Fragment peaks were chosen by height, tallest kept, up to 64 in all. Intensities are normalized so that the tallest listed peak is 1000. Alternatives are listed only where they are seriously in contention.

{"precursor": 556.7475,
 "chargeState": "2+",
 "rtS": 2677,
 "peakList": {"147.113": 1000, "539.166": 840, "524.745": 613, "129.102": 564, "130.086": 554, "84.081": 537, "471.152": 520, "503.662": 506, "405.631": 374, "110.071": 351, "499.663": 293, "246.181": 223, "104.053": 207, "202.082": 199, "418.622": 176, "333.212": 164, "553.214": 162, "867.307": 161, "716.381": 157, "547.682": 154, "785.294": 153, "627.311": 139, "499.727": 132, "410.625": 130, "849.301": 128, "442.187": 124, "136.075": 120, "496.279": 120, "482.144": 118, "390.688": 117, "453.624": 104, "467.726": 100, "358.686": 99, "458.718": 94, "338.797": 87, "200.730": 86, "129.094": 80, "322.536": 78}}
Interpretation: GGSM[Oxidation]HMYSVK
P(correct): 0.50
Also possible: GGSMHM[Oxidation]YSVK [0.45]
Localization is not certain.
Observed mass: 1111.480 Da
Fragment matches (first sequence): 84.081 K-NH3 immonium | 104.053 M immonium | 110.071 H immonium | 129.102 y1-H2O | 130.086 y1-NH3 | 136.075 Y immonium | 147.113 y1 | 202.082 b3 | 246.181 y2 | 333.212 y3 | 467.726 y8-CH4SO^2 | 496.279 y4 | 499.727 y8^2 | 524.745 precursor-CH4SO^2 | 553.214 b6-CH4SO | 627.311 y5 | 849.301 b8-H2O | 867.307 b8

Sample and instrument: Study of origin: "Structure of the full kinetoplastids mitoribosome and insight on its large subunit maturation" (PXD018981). Organisms in this study: Leishmania tarentolae and Trypanosoma cruzi cruzi. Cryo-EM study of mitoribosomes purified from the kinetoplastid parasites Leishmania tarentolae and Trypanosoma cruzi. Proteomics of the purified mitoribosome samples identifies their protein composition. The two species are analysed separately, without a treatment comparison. Digestion of the proteins employed trypsin. Spectra were acquired on Q Exactive.